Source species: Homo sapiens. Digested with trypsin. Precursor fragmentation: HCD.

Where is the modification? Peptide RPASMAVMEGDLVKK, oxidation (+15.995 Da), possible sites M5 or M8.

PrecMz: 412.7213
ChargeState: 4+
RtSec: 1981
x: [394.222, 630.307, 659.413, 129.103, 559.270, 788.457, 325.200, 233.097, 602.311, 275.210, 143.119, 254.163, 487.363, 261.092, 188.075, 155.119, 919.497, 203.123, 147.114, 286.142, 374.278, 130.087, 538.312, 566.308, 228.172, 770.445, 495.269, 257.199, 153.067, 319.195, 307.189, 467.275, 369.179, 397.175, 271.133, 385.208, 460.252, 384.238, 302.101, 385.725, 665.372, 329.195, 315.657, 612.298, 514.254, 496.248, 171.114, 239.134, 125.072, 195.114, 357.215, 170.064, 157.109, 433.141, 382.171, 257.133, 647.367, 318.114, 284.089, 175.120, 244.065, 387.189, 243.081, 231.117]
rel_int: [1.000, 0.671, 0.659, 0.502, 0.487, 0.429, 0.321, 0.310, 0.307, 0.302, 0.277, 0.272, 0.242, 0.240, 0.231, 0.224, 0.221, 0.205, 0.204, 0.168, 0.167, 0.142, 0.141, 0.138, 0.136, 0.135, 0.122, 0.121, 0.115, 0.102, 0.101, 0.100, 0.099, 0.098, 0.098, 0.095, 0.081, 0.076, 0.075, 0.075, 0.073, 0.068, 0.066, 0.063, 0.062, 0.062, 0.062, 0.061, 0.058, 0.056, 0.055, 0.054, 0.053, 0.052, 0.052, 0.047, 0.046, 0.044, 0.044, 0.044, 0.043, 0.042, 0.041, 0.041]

Fits M5, not M8: b5 at 559.270, b6 at 630.307 and y8 at 919.497. The location is M5: RPASM[+15.9949]AVMEGDLVKK.

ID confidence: firm
Fragment ions: b4-H2O at 394.222, b6 at 630.307, y6 at 659.413, y1-H2O at 129.103, b5 at 559.270, y7 at 788.457, b3 at 325.200, internal ME-CO at 233.097, a6 at 602.311, y2 at 275.210, internal AV-CO at 143.119, b2 at 254.163, y4 at 487.363, internal ME at 261.092, y8 at 919.497, internal VM-CO at 203.123, y1 at 147.114, internal GDL at 286.142, y3 at 374.278, y1-NH3 at 130.087, b6-CH4SO at 566.308, internal VK at 228.172, y7-H2O at 770.445, b5-CH4SO at 495.269, y2-H2O at 257.199, b3-H2O at 307.189, b5-H2O 2+ at 271.133, internal GDLV at 385.208, y8 2+ at 460.252, internal EGD at 302.101, y7-H2O 2+ at 385.725, b6 2+ at 315.657, b6-H2O at 612.298, internal AV at 171.114, internal MEGD at 433.141, internal MEG at 318.114, internal EGD-H2O at 284.089, internal ME-H2O at 243.081, internal VM at 231.117